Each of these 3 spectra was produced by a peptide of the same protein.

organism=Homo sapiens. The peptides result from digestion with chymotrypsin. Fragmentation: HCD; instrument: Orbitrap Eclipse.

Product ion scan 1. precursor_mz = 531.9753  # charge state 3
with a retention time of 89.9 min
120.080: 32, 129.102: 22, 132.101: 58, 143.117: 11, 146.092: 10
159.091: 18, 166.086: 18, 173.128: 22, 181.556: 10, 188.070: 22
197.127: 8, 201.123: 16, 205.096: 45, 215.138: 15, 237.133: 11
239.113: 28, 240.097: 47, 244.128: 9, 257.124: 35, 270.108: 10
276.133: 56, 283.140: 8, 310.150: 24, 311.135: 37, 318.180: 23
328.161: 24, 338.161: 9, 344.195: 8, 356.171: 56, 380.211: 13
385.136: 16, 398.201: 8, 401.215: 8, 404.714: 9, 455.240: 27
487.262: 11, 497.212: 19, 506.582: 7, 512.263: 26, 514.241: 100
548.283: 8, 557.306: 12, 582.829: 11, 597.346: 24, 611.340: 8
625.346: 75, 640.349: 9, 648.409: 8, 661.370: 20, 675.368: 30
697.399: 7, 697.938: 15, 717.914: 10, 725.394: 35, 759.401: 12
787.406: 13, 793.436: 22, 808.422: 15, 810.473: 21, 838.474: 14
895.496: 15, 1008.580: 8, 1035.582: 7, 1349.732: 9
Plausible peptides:
1. AFHVGLPAKSGVAGGIL (0.99)
Peak assignments:
120.080,imm. F
132.101,y1
244.128,internal-SGV
338.161,b3-H2O
344.195,internal-AKSG
356.171,b3
455.240,b4
512.263,b5
582.829,b12(2+)
597.346,a6
625.346,b6
675.368,b15(2+)
793.436,b8
1349.732,b15

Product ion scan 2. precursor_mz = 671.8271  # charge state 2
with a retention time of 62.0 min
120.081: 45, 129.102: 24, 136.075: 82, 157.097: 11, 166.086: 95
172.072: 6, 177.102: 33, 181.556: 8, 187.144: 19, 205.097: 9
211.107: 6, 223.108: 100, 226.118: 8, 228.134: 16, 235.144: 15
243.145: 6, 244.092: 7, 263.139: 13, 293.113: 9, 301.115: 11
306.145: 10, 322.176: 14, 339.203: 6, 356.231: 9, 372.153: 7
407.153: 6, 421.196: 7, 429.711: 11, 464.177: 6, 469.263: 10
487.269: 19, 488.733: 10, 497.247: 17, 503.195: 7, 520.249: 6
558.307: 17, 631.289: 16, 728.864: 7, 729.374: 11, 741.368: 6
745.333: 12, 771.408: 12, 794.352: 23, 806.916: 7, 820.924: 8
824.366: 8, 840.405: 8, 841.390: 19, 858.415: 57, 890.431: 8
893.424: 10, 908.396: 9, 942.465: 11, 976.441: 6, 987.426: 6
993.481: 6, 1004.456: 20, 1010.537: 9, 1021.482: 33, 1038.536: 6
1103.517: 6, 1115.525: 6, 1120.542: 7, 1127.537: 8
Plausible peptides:
1. LNKMAGNEYVGF (0.99)
Peak assignments:
120.081,imm. F
129.102,internal-VG-CO
136.075,imm. Y
157.097,internal-VG
166.086,y1
172.072,internal-GN
205.097,y2-H2O
211.107,b2-NH3
223.108,y2
228.134,b2
235.144,internal-YV-CO
243.145,internal-NK
244.092,internal-NE
263.139,internal-YV
293.113,internal-EY
301.115,internal-GNE
322.176,y3
339.203,b3-NH3
356.231,b3
372.153,internal-AGNE
421.196,b8-NH3(2+)
429.711,b8(2+)
464.177,internal-GNEY
469.263,b4-H2O
487.269,b4
558.307,b5
729.374,b7
840.405,b8-H2O
841.390,b8-NH3
858.415,b8
987.426,y9
993.481,a9
1004.456,b9-NH3
1021.482,b9
1103.517,b10-NH3
1115.525,y10
1120.542,b10

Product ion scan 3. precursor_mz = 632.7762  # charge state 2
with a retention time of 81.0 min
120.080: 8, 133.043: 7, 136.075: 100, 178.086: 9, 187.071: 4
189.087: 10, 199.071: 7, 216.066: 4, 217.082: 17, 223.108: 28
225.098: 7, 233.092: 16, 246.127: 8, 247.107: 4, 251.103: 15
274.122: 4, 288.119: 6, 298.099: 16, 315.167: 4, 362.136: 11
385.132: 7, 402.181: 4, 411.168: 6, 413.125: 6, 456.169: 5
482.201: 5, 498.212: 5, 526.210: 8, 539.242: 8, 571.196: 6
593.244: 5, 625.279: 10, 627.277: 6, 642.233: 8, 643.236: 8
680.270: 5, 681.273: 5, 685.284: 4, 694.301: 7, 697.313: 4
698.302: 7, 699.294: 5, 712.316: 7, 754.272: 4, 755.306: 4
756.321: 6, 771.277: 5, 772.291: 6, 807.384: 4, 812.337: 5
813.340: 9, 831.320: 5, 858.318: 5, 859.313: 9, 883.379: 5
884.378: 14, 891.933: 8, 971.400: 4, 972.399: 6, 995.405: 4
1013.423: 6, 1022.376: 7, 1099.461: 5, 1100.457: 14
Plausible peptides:
1. C[+57.0215]HDLVSLC[+57.0215]NF (0.99)
Peak assignments:
120.080,imm. F
133.043,a1
298.099,b2
385.132,a3
413.125,b3
498.212,a4
526.210,b4
625.279,b5
694.301,b6-H2O
712.316,b6
807.384,b7-H2O
1099.461,b9

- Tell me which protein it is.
  Glutaminase kidney isoform, mitochondrial (GLS, O94925).

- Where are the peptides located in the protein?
  LNKMAGNEYVGF (362-373), AFHVGLPAKSGVAGGIL (473-489), CHDLVSLCNF (518-527).

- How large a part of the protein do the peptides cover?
  6%, that is 39 of 669 residues.